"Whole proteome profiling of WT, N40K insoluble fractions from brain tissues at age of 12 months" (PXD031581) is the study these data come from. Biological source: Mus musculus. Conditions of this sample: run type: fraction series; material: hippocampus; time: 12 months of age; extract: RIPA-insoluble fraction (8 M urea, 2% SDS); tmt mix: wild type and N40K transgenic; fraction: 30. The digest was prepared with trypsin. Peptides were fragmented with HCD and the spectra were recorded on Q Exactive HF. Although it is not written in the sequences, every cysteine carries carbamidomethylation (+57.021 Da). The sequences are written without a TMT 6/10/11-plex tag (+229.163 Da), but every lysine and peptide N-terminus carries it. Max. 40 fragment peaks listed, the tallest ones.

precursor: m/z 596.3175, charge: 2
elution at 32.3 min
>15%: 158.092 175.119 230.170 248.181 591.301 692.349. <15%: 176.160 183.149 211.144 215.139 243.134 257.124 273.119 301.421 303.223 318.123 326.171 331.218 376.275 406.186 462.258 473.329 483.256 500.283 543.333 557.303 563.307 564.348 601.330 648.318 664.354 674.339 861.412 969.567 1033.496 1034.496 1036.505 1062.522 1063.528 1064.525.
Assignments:
175.12 → y1
230.17 → cleaved tag
591.30 → b3
692.35 → b4
158.09 → y1-NH3
331.22 → b1
601.33 → y5
483.26 → y4-NH3
500.28 → y4
326.17 → internal PLD
462.26 → b2
563.31 → a3
183.15 → internal PL-CO
273.12 → y2-NH3
664.35 → a4
674.34 → b4-H2O
303.22 → a1
211.14 → internal PL
861.41 → y7
Possible sequences:
1. TMETPLDR, probability 0.99
Mods: only the fixed ones
Monoisotopic mass: 1190.6168 Da
Mass error: +3.0 ppm
Cleavages seen: 5 of 7
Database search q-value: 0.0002
Protein match: Protocadherin 9 (Pcdh9, F8VPK8)
Organism: Mus musculus
Precursor neutral mass: 1190.620 Da
Order not fixed by the main ion series: P5-D7